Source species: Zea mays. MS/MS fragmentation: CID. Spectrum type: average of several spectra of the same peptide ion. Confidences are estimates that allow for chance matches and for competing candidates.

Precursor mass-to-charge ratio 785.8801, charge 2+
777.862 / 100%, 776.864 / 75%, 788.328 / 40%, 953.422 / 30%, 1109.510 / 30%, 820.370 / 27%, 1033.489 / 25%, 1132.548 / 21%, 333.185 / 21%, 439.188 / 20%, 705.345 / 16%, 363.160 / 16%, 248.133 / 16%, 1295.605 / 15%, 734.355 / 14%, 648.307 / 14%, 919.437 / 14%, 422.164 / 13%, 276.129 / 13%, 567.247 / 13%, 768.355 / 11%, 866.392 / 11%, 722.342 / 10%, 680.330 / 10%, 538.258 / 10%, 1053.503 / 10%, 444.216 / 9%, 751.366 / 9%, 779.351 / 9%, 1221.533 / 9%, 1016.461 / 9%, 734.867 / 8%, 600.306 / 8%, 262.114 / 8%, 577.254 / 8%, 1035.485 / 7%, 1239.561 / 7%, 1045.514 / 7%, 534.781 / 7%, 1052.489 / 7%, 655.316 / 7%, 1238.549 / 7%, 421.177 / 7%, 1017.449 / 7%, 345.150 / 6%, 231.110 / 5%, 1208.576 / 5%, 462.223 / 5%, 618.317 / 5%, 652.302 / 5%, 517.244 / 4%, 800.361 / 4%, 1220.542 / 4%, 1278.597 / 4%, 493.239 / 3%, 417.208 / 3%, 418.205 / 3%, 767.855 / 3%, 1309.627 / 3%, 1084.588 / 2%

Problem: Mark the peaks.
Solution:
333.185,y3 +GTR
567.247,y5 +SM[+15.9949]
680.330,y6 +I
751.366,y7 +A
866.392,y8 +D
953.422,y9 +S
1052.489,y10 +V
1109.510,y11 +G
1208.576,y12 +V
1309.627,y13 +T
655.316,y13^2+
262.114,b2 +FN
363.160,b3 +T
462.223,b4 +V
618.317,b6 +GV
705.345,b7 +S
820.370,b8 +D
1238.549,b12
1045.514,y11-CH4SO
345.150,b3-H2O
444.216,b4-H2O
600.306,b6-H2O
1220.542,b12-H2O
1221.533,b12-NH3
776.864,p-H2O^2+
1239.561,b12 isotope

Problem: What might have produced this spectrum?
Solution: FNTVGVSDAISM[+15.9949]GTR
Match confidence: 99%

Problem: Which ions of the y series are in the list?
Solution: y3, y5, y6, y7, y8, y9, y10, y11, y12 and y13.

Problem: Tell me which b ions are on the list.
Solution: b2, b3, b4, b6, b7, b8 and b12.

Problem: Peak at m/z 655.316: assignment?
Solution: The peak at m/z 655.316 comes from y13^2+, that is, the last 13 residues (TVGVSDAISMGTR), charge 2+.